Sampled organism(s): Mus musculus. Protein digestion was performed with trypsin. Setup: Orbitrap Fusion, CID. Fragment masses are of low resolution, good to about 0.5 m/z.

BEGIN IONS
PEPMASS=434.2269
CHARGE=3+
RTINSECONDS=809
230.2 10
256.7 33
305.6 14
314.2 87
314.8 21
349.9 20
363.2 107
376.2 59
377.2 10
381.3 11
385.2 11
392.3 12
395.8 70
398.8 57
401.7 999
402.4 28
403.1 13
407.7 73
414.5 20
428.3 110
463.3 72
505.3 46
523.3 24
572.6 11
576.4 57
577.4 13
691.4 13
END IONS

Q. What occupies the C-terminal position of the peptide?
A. K, lysine.

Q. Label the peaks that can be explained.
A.
401.7: prec-H3PO4+++
428.3: prec-H2O+++
363.2: b(4)++
314.2: b(4)-H3PO4++
463.3: b(6)++
376.2: y(1)
398.8: b(5)++
576.4: y(3)
505.3: y(2)
256.7: b(3)-H3PO4++
349.9: b(5)-H3PO4++
691.4: y(4)
577.4: y(3) isotope
377.2: y(1) isotope

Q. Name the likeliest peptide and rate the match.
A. (tmt)-RGS(ph)DAEK(tmt) [almost certain]

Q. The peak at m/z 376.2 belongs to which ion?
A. The m/z 376.2 peak is y(1), meaning the last residue (K), charge 1+.